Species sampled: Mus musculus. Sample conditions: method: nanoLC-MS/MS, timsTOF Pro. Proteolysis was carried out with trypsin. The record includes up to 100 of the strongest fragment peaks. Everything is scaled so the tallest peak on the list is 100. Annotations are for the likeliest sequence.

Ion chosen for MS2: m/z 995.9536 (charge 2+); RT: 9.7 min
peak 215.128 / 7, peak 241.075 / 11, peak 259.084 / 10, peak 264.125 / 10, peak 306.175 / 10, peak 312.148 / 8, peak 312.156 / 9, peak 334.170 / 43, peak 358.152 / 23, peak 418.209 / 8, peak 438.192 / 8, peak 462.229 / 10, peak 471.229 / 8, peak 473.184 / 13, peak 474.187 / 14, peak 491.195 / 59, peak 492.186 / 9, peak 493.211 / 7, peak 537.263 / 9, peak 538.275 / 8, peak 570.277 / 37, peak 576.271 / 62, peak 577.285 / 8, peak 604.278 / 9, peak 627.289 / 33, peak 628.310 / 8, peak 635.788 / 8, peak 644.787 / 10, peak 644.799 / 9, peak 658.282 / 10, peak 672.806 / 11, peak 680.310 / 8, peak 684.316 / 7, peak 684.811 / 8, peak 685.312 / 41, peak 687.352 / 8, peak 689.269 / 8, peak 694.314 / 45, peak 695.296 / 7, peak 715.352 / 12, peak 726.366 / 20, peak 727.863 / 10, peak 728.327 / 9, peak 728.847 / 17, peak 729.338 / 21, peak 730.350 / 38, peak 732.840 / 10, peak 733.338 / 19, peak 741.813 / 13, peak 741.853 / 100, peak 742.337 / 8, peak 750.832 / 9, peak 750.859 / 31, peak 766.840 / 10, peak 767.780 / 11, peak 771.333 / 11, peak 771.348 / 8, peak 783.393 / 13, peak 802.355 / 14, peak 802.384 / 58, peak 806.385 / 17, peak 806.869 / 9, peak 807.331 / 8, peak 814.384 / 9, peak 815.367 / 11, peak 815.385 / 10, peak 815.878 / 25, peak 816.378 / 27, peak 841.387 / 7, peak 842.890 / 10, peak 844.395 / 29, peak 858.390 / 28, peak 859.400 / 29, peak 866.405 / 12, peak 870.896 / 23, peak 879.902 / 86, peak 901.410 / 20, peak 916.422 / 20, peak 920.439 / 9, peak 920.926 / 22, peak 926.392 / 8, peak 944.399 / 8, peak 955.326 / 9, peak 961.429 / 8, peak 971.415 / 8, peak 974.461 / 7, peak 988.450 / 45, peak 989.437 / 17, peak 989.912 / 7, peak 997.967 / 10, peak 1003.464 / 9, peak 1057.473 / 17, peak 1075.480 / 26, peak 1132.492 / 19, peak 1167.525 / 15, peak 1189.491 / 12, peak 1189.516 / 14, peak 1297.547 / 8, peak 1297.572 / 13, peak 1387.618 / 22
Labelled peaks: 576.271 = b5 | 491.195 = y4 | 802.384 = y7 | 988.450 = b11 | 334.170 = b2 | 730.350 = b7 | 570.277 = int. PTIEE | 844.395 = b9 | 859.400 = y8 | 1075.480 = b12 | 1387.618 = b16 | 901.410 = b10 | 916.422 = y9 | 1132.492 = b13 | 1057.473 = b12-18 | 1189.516 = b14 | 473.184 = y4-18 | 462.229 = b3 | 306.175 = a2 | 1003.464 = y10 | 604.278 = y5 | 971.415 = b11-17 | 841.387 = y8-18
Possible sequences: {"(+57.02)-LYQGGPGGGGSSGGPTIEEVD": "55%", "anything else": "45%"}
Observed mass: 1989.893 Da